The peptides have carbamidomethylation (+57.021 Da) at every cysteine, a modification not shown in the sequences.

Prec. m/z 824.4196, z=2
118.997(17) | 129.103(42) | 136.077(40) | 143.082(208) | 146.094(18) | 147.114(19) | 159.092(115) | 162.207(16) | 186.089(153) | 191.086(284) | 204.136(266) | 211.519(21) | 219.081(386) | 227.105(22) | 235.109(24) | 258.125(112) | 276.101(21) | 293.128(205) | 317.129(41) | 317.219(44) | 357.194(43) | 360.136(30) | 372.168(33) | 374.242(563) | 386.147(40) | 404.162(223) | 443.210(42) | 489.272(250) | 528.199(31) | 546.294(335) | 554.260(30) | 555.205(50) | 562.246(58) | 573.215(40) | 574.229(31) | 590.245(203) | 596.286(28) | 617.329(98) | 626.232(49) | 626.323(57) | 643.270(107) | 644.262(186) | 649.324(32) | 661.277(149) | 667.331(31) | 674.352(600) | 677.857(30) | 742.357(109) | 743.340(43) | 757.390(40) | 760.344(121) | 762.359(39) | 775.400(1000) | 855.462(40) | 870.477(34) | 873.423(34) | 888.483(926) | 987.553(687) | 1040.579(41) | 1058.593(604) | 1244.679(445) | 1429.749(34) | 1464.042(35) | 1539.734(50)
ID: SMGQWAVITGAGDGIGK (confidence 0.99)
Modifications: none | Molecular formula: C71H114N20O23S | Bonds covered: 15 of 16 | From protein: 17-beta-hydroxysteroid dehydrogenase type 3 (HSD17B3, P37058) | Location: 46-62 | Order taken from the database: S1-M2
Interpreted peaks:
118.997(17) = unknown | 129.103(42) = y1-H2O | 136.077(40) = unknown | 143.082(208) = unknown | 146.094(18) = unknown | 147.114(19) = y1 | 159.092(115) = immonium W | 162.207(16) = unknown | 186.089(153) = int(GQ) | 191.086(284) = a2 | 204.136(266) = y2 | 211.519(21) = unknown | 219.081(386) = b2 | 227.105(22) = unknown | 235.109(24) = unknown | 258.125(112) = int(WA) | 276.101(21) = b3 | 293.128(205) = unknown | 317.129(41) = int(MGQ) | 317.219(44) = y3 | 357.194(43) = int(WAV) | 360.136(30) = unknown | 372.168(33) = int(GQW) | 374.242(563) = y4 | 386.147(40) = b4-H2O | 404.162(223) = b4 | 443.210(42) = int(GQWA) | 489.272(250) = y5 | 528.199(31) = unknown | 546.294(335) = y6 | 554.260(30) = unknown | 555.205(50) = unknown | 562.246(58) = a5 | 573.215(40) = b5-NH3 | 574.229(31) = unknown | 590.245(203) = b5 | 596.286(28) = unknown | 617.329(98) = y7 | 626.232(49) = unknown | 626.323(57) = unknown | 643.270(107) = b6-H2O | 644.262(186) = b6-NH3 | 649.324(32) = unknown | 661.277(149) = b6 | 667.331(31) = unknown | 674.352(600) = y8 | 677.857(30) = y14-H2O^2 | 742.357(109) = unknown | 743.340(43) = unknown | 757.390(40) = y9-H2O | 760.344(121) = b7 | 762.359(39) = unknown | 775.400(1000) = y9 | 855.462(40) = unknown | 870.477(34) = y10-H2O | 873.423(34) = b8 | 888.483(926) = y10 | 987.553(687) = y11 | 1040.579(41) = y12-H2O | 1058.593(604) = y12 | 1244.679(445) = y13 | 1429.749(34) = y15 | 1464.042(35) = unknown | 1539.734(50) = unknown

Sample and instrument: Sample from Homo sapiens. Digestion enzyme: trypsin. Ions fragmented via HCD.